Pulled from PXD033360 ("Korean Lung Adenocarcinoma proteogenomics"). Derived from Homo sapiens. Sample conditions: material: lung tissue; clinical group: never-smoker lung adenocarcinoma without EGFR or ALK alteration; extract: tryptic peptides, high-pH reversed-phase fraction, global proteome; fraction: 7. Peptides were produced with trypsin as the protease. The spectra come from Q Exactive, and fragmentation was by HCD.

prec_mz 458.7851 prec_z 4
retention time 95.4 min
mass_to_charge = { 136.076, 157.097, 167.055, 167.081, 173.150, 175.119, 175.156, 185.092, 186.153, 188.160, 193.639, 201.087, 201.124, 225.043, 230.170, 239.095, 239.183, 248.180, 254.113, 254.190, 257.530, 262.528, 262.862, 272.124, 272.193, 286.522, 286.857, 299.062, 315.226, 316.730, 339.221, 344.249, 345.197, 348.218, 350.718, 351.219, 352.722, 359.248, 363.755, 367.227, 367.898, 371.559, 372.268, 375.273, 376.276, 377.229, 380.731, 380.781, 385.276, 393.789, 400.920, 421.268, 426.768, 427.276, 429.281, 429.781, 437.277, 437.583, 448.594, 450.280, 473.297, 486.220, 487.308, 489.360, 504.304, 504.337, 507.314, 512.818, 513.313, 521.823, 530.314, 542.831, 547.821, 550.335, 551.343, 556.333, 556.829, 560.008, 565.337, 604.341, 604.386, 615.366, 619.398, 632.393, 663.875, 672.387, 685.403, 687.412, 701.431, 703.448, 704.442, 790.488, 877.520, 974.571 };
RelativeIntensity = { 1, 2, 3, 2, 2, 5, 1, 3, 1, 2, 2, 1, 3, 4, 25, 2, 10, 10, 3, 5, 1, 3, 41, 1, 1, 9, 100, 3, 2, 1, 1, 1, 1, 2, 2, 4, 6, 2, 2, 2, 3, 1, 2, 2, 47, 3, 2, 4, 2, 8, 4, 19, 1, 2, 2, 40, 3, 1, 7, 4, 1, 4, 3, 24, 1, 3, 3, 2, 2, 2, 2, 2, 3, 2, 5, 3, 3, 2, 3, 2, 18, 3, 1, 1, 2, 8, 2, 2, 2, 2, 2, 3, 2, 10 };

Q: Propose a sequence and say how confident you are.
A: (tmt)-RK(tmt)DPSSVDIK(tmt)
How sure: confident, 99%

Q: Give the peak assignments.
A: 157.097 is internal-PS-CO, 167.081 is internal-PS-H2O, 185.092 is internal-PS, 193.639 is b(1)++, 230.170 is whole tag, 254.113 is internal-PSS-H2O, 272.124 is internal-PSS, 286.857 is b(3)+++, 348.218 is b(5)+++, 359.248 is y(1)-NH3, 363.755 is b(2)-NH3++, 372.268 is b(2)++, 376.276 is y(1), 377.229 is b(6)+++, 421.268 is b(3)-NH3++, 429.781 is b(3)++, 448.594 is b(8)+++, 486.220 is internal-PSSVD, 489.360 is y(2), 512.818 is b(5)-H2O++, 513.313 is b(5)-NH3++, 521.823 is b(5)++, 556.333 is b(6)-H2O++, 556.829 is b(6)-NH3++, 565.337 is b(6)++, 604.386 is y(3), 663.875 is b(8)-NH3++, 672.387 is b(8)++, 703.448 is y(4), 790.488 is y(5), 877.520 is y(6), 974.571 is y(7)

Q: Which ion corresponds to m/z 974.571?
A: m/z 974.571 represents y(7), namely the last 7 residues (PSSVDIK), charge 1+.

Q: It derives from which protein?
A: Tyrosine-protein phosphatase non-receptor type 1 (PTPN1, P18031), residues 238 to 247.

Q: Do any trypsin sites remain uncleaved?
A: 2; cleavage was missed after R1 and K2.